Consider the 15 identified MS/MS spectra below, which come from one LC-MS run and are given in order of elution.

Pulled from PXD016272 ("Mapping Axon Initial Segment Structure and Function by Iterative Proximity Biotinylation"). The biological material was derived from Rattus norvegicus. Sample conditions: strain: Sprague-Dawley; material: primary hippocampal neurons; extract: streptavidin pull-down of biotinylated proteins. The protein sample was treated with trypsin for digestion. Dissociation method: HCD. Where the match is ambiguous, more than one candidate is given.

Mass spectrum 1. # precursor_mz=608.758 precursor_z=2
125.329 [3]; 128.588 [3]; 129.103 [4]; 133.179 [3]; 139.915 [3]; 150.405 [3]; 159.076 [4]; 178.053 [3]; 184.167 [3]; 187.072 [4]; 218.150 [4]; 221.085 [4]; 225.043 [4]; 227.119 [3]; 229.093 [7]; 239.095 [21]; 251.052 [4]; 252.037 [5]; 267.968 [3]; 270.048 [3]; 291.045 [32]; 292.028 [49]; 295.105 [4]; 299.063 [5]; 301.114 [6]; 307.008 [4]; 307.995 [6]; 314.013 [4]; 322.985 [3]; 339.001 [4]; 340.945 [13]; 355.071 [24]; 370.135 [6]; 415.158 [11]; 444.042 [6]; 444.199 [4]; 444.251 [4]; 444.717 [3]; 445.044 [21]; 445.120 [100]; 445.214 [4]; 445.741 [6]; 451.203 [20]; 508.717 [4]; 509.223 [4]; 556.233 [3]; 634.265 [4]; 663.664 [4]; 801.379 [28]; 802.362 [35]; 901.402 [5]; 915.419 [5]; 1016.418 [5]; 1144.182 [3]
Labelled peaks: 129.10 [y1-H2O] | 159.08 [a2] | 187.07 [b2] | 218.15 [y2] | 301.11 [b3] | 415.16 [b4] | 634.27 [y6] | 802.36 [y8]
Suggested sequence: DANNPAEDGDAK (highly likely)

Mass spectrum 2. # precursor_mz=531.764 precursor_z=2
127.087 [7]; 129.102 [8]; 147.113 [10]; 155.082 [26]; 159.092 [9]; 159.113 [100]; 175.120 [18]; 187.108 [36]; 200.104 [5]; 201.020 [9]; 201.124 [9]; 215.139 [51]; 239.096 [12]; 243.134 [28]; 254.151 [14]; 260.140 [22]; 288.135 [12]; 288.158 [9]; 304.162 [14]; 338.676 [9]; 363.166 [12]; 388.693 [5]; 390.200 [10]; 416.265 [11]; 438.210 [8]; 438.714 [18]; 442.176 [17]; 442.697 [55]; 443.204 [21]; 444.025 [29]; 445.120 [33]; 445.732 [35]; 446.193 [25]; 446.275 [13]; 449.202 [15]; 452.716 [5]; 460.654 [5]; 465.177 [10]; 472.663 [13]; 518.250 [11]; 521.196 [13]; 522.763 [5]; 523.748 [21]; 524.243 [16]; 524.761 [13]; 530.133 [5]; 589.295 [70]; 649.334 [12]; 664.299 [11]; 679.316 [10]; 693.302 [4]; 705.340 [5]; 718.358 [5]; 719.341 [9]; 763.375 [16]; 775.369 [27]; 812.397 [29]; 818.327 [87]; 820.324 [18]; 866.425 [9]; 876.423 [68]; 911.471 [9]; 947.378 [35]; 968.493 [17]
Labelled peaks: 129.10 [y1-H2O] | 147.11 [y1] | 159.09 [immonium W] | 159.11 [a2] | 187.11 [b2] | 288.16 [b3] | 390.20 [y3] | 438.71 [y7²⁺] | 518.25 [y4] | 522.76 [precursor-H2O²⁺] | 589.30 [y5] | 775.37 [y6] | 876.42 [y7]
Suggested sequence: SVTWAQNEK (almost certain)

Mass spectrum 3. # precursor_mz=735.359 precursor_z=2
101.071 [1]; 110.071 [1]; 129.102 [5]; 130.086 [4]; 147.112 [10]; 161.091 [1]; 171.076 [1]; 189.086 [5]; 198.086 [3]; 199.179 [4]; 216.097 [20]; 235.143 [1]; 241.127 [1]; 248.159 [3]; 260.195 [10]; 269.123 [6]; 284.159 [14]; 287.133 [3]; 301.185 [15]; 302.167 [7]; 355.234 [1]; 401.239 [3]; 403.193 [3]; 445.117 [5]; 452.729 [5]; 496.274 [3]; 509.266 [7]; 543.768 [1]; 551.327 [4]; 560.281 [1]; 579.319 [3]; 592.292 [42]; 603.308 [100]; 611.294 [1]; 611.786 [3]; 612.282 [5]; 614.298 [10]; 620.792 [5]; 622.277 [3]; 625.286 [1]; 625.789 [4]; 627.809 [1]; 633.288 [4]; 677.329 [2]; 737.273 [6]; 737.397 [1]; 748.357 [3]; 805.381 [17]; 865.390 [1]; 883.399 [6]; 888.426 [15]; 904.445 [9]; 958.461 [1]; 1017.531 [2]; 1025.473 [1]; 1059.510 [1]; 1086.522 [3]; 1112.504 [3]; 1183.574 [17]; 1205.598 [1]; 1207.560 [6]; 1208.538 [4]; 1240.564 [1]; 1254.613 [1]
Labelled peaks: 129.10 [y1-H2O] | 130.09 [y1-NH3] | 147.11 [y1] | 198.09 [b2-H2O] | 216.10 [b2] | 269.12 [b3-H2O] | 284.16 [y3-NH3] | 287.13 [b3] | 301.19 [y3] | 543.77 [y10²⁺] | 592.29 [y11²⁺] | 627.81 [y12²⁺] | 888.43 [y8] | 1086.52 [y10] | 1183.57 [y11] | 1254.61 [y12]
Suggested sequence: NTAPPTEEETVPGK (highly likely)

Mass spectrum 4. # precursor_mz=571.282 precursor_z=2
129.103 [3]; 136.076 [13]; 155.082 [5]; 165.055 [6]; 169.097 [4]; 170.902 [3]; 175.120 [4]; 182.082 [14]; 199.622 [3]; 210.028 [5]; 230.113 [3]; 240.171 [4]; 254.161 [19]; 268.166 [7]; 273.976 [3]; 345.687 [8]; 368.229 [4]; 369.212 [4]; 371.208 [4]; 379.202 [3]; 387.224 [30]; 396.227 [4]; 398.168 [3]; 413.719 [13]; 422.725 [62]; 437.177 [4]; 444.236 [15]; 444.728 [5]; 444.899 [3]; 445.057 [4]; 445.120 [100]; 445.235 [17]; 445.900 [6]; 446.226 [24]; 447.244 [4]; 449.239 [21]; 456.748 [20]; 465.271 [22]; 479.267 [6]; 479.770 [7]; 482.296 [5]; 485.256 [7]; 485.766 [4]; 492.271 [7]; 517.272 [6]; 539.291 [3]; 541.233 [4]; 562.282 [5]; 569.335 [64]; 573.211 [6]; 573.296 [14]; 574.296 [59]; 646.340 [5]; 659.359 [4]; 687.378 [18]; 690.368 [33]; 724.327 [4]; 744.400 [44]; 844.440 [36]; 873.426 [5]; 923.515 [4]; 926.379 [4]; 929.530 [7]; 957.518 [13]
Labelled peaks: 175.12 [y1] | 398.17 [b5] | 437.18 [b6-H2O] | 456.75 [y10²⁺] | 485.26 [y11²⁺] | 517.27 [y5] | 562.28 [precursor-H2O²⁺] | 574.30 [y6] | 687.38 [y7] | 744.40 [y8]
Suggested sequence: GDGPAGLGAPSSR (almost certain)

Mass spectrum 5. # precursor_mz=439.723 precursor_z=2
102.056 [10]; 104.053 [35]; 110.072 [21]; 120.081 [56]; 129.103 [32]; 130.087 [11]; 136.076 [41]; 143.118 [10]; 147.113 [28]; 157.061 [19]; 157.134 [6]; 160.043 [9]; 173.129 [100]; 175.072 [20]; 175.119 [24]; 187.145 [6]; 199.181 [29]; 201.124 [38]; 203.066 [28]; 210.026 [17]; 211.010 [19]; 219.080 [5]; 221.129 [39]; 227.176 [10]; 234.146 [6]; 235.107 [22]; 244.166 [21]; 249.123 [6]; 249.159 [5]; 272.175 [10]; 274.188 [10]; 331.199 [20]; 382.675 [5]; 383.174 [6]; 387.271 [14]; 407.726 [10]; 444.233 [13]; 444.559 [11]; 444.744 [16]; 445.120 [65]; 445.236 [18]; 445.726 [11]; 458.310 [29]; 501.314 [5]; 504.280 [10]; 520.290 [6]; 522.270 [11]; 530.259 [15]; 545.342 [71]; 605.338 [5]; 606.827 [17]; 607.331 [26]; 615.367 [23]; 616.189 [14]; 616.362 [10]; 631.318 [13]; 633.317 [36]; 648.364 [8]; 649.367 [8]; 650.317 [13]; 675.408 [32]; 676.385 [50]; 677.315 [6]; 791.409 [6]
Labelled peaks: 104.05 [immonium M] | 175.07 [a2] | 175.12 [y1] | 203.07 [b2] | 274.19 [y2] | 387.27 [y3] | 458.31 [y4] | 545.34 [y5] | 676.39 [y6] | 791.41 [y7]
Suggested sequence: SDMSAIVR (almost certain)

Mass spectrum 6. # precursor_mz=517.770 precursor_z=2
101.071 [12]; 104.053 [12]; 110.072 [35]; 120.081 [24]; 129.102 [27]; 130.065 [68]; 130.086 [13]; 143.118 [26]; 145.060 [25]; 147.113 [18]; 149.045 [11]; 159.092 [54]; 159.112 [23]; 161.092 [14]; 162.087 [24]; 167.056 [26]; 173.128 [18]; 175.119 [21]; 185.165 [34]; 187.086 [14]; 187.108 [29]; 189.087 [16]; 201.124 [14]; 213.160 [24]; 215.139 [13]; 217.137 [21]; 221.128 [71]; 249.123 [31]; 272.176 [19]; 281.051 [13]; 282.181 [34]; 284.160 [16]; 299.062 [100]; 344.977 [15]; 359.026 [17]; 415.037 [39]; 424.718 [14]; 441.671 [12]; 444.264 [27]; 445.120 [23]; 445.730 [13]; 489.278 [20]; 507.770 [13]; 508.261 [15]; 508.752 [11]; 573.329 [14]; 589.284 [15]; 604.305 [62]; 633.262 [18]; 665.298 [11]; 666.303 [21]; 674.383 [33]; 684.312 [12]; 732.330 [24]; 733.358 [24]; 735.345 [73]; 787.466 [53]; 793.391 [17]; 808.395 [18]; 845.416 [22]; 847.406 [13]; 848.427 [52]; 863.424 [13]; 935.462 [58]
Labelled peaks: 101.07 [immonium Q] | 104.05 [immonium M] | 159.11 [a2] | 175.12 [y1] | 187.11 [b2] | 282.18 [b3-H2O] | 424.72 [y7²⁺] | 489.28 [y4] | 604.31 [y5] | 735.35 [y6] | 848.43 [y7] | 935.46 [y8]
Suggested sequence: VSLMDQSVR (almost certain)

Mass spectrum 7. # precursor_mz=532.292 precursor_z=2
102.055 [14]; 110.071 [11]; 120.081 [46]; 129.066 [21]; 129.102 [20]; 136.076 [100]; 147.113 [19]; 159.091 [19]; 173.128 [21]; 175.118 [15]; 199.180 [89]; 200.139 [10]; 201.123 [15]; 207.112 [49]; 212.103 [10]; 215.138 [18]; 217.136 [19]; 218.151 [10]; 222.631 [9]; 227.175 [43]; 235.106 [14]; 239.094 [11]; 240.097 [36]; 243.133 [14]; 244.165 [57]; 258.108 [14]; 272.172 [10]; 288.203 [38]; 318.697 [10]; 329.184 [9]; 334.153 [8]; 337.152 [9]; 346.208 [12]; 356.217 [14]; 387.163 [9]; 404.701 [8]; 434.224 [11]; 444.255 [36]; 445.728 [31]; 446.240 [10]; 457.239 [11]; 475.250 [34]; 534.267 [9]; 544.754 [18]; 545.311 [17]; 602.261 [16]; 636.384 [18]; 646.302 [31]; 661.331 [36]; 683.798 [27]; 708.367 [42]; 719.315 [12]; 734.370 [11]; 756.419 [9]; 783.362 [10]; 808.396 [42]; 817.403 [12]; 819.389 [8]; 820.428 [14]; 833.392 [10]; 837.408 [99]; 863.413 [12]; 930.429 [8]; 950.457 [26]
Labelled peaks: 102.06 [immonium E] | 136.08 [immonium Y] | 175.12 [y1] | 199.18 [a2] | 222.63 [y4²⁺] | 227.18 [b2] | 356.22 [b3] | 444.26 [y4] | 708.37 [y6] | 837.41 [y7]
Suggested sequence: LLEYTPTAR (almost certain)

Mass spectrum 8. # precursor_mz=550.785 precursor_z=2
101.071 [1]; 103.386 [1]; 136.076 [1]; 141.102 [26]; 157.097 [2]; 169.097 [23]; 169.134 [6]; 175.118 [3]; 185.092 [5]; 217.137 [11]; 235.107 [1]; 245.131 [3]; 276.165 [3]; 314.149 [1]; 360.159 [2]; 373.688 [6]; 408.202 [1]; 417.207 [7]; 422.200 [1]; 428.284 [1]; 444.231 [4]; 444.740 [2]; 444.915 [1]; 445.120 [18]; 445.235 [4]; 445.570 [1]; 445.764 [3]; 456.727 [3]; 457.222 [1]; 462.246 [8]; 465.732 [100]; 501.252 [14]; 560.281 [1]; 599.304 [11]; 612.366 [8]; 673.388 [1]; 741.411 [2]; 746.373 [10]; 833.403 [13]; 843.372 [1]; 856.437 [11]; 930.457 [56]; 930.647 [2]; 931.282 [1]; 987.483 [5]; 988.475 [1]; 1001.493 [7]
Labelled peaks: 217.14 [a2] | 245.13 [b2] | 360.16 [b3] | 428.28 [y4] | 612.37 [y6] | 741.41 [y7] | 856.44 [y8] | 987.48 [y9]
Suggested sequence: IMDEPSPLAK (highly likely)

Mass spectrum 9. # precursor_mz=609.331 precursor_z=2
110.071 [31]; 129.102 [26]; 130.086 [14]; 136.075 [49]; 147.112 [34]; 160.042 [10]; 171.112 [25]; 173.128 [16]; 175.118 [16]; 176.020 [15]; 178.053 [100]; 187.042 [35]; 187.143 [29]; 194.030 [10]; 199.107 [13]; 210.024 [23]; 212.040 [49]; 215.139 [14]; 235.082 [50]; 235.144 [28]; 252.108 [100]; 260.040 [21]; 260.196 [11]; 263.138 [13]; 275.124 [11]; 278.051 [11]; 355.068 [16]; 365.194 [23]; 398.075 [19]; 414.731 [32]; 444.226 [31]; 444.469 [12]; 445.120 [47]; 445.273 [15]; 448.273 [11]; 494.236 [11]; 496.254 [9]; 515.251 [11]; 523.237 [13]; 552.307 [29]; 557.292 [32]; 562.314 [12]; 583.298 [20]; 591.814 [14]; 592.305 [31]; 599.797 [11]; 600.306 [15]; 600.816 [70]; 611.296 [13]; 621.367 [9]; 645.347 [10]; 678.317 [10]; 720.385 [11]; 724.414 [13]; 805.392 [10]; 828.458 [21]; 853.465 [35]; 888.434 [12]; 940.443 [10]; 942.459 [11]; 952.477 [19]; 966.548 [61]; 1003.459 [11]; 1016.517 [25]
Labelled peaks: 110.07 [immonium H] | 129.10 [y1-H2O] | 130.09 [y1-NH3] | 136.08 [immonium Y] | 147.11 [y1] | 235.08 [b2-NH3] | 252.11 [b2] | 260.20 [y2] | 365.19 [b3] | 448.27 [y4] | 494.24 [b4] | 552.31 [y9²⁺] | 600.82 [precursor-NH3²⁺] | 853.47 [y7] | 940.44 [b8-H2O] | 966.55 [y8]
Suggested sequence: NHLEYLSTLK (almost certain)

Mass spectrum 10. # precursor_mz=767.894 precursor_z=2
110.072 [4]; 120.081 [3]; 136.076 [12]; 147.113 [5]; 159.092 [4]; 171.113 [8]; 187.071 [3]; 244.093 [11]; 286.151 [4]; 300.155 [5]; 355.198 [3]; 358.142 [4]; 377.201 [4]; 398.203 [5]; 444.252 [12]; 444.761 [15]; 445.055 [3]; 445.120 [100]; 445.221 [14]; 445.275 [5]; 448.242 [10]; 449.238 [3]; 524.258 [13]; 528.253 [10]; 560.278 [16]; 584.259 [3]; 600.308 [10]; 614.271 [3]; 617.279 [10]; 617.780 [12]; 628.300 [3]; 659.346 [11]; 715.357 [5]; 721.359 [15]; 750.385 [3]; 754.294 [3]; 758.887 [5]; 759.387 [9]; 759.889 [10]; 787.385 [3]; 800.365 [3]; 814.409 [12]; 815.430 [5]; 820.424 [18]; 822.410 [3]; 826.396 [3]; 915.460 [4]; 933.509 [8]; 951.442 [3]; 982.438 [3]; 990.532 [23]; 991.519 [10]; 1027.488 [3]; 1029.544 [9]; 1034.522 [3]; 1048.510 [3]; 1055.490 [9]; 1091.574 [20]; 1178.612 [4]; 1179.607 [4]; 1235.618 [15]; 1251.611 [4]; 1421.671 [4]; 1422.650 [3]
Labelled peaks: 147.11 [y1] | 171.11 [b2] | 244.09 [internal GEG] | 300.16 [b3] | 377.20 [y3] | 448.24 [y4] | 584.26 [b7-H2O] | 715.36 [b8] | 721.36 [y6] | 758.89 [precursor-H2O²⁺] | 759.39 [precursor-NH3²⁺] | 759.89 [precursor-NH3²⁺+i] | 820.42 [y7] | 933.51 [y8] | 990.53 [y9] | 1091.57 [y10] | 1178.61 [y11] | 1179.61 [y11+i] | 1235.62 [y12] | 1421.67 [y14]
Suggested sequence: IGEGSTGIVC[+57.0215]IATEK (almost certain)

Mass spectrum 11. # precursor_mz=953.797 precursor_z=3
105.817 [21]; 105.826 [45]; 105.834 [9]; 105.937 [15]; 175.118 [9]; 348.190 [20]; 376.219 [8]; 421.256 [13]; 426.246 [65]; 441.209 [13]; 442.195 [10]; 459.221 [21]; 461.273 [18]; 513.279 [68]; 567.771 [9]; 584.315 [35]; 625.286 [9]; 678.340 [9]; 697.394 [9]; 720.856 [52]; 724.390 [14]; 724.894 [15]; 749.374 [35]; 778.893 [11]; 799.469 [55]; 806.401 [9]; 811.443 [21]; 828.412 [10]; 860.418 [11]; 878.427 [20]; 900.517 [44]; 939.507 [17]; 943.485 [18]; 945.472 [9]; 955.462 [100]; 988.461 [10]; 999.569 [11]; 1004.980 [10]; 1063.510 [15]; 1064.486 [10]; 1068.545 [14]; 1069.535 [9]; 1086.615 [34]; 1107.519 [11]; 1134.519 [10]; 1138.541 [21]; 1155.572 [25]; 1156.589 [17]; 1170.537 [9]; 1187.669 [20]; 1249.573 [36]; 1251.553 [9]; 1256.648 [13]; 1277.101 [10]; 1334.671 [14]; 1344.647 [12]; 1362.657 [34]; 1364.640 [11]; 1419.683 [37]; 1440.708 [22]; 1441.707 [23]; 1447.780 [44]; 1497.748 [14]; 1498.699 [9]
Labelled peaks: 175.12 [y1] | 426.25 [y4] | 513.28 [y5] | 584.32 [y6] | 678.34 [b7] | 697.39 [y7] | 720.86 [y14²⁺] | 749.37 [b8] | 811.44 [y8] | 860.42 [b9-H2O] | 878.43 [b9] | 939.51 [y9] | 1063.51 [b11] | 1068.55 [y10] | 1138.54 [y11-NH3] | 1155.57 [y11] | 1249.57 [b13] | 1256.65 [y12] | 1344.65 [b14-H2O] | 1362.66 [b14] | 1364.64 [y28-H2O²⁺] | 1419.68 [b15] | 1440.71 [y14] | 1441.71 [y14+i] | 1497.75 [y15] | 1498.70 [b16-H2O]
Suggested sequence: LPSGPPEAEGQADLGPSTSEQNLASPGPR (almost certain)

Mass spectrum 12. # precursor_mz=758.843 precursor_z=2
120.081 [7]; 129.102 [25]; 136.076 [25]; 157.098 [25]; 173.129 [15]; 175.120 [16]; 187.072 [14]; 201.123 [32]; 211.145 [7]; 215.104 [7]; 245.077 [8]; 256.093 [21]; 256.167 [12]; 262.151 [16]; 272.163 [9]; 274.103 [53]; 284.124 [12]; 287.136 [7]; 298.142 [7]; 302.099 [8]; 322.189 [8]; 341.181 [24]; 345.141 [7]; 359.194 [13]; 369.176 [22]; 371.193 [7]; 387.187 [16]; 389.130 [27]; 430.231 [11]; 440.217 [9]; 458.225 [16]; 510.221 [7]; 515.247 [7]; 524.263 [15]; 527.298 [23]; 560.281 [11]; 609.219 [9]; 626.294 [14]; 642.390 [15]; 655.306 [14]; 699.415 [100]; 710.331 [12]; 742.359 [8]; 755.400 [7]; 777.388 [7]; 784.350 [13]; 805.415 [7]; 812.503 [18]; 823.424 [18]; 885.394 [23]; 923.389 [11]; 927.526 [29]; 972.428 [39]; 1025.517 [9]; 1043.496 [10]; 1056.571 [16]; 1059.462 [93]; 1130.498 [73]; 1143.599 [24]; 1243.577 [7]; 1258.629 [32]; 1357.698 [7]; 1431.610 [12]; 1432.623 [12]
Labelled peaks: 120.08 [immonium F] | 175.12 [y1] | 187.07 [b2] | 256.09 [b3-H2O] | 272.16 [internal SLA] | 274.10 [b3] | 322.19 [y2] | 359.19 [a4] | 369.18 [b4-H2O] | 387.19 [b4] | 430.23 [a5] | 440.22 [b5-H2O] | 458.23 [b5] | 524.26 [y4] | 655.31 [y5] | 784.35 [y6] | 885.39 [y7] | 972.43 [y8] | 1059.46 [y9] | 1130.50 [y10] | 1243.58 [y11]
Suggested sequence: ADSLASSTEMAMFR (almost certain)

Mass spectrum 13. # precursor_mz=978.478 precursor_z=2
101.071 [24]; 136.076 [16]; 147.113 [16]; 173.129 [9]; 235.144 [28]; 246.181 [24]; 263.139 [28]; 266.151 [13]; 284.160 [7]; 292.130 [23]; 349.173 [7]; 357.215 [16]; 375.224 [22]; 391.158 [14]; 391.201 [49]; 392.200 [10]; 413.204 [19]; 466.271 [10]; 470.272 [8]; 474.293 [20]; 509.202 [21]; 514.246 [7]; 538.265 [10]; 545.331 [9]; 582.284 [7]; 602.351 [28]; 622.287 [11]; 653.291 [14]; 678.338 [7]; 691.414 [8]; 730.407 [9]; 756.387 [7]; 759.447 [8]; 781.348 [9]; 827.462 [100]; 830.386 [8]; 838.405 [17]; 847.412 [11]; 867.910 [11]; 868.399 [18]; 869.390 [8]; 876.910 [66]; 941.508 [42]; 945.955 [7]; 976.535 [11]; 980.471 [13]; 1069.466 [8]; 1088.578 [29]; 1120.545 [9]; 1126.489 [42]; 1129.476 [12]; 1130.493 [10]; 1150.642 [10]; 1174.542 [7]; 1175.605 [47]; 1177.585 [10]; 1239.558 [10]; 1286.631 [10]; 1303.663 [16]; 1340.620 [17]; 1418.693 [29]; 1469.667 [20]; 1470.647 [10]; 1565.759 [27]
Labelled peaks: 101.07 [immonium Q] | 136.08 [immonium Y] | 147.11 [y1] | 235.14 [a2] | 246.18 [y2] | 263.14 [b2] | 292.13 [internal YQ] | 357.22 [y3-H2O] | 375.22 [y3] | 391.20 [b3] | 474.29 [y4] | 538.27 [b4] | 545.33 [y5] | 582.28 [internal PQGAVE] | 602.35 [y6] | 653.29 [b5] | 730.41 [y7] | 781.35 [b6] | 827.46 [y8] | 838.41 [y15-H2O²⁺] | 847.41 [y15²⁺] | 941.51 [y9] | 1088.58 [y10] | 1175.61 [y11] | 1286.63 [y12-NH3] | 1303.66 [y12] | 1418.69 [y13] | 1565.76 [y14]
Suggested sequence: VYQFDQSFNPQGAVEVK (almost certain)

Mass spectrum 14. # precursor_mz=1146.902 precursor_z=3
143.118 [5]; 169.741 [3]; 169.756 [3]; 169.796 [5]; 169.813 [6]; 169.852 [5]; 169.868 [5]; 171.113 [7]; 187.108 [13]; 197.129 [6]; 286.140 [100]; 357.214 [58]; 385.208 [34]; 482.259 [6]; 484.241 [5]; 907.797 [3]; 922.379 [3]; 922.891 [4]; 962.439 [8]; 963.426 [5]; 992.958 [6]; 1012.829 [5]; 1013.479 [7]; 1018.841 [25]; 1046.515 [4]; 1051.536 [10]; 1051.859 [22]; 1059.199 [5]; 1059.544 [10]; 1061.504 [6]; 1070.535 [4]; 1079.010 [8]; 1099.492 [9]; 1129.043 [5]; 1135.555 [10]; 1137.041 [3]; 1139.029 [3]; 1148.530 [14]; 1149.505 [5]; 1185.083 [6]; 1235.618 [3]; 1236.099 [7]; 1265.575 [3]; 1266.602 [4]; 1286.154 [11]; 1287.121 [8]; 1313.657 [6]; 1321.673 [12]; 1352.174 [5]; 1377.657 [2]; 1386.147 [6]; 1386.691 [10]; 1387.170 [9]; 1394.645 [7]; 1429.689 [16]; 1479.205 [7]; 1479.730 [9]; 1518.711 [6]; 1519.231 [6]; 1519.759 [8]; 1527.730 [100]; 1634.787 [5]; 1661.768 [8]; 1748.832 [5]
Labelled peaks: 143.12 [a2] | 171.11 [b2] | 187.11 [internal VS] | 197.13 [internal VP] | 286.14 [b3] | 357.21 [a4] | 385.21 [b4] | 482.26 [b5] | 484.24 [internal PVSEA] | 962.44 [y9] | 1051.86 [y31³⁺] | 1061.50 [y10] | 1070.54 [b11] | 1079.01 [y21²⁺] | 1135.56 [y22²⁺] | 1185.08 [y23²⁺] | 1235.62 [y24²⁺] | 1377.66 [y27-NH3²⁺] | 1386.15 [y27²⁺] | 1394.65 [y13] | 1429.69 [y28²⁺] | 1479.21 [y29²⁺] | 1519.23 [y30-NH3²⁺] | 1527.73 [y30²⁺] | 1634.79 [y32²⁺] | 1748.83 [y17]
Suggested sequence: VADVPVSEATTVLGDVHSPAVEGFVGENISGEEK (highly likely)

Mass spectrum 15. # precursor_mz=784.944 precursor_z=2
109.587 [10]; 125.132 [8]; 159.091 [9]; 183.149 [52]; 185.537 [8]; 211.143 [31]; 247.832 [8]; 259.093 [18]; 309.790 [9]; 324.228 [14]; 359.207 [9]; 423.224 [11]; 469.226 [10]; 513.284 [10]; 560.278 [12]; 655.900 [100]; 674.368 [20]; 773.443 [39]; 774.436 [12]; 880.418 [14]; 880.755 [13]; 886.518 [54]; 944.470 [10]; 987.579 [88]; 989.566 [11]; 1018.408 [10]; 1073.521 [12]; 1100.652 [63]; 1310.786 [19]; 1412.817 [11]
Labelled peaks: 183.15 [internal PI-CO] | 211.14 [internal PI] | 259.09 [b2] | 324.23 [internal PIL] | 469.23 [b4] | 655.90 [y12²⁺] | 674.37 [y6] | 773.44 [y7] | 886.52 [y8] | 987.58 [y9] | 1100.65 [y10] | 1310.79 [y12]
Suggested sequence: EEPILTLVDEAIVK (highly likely)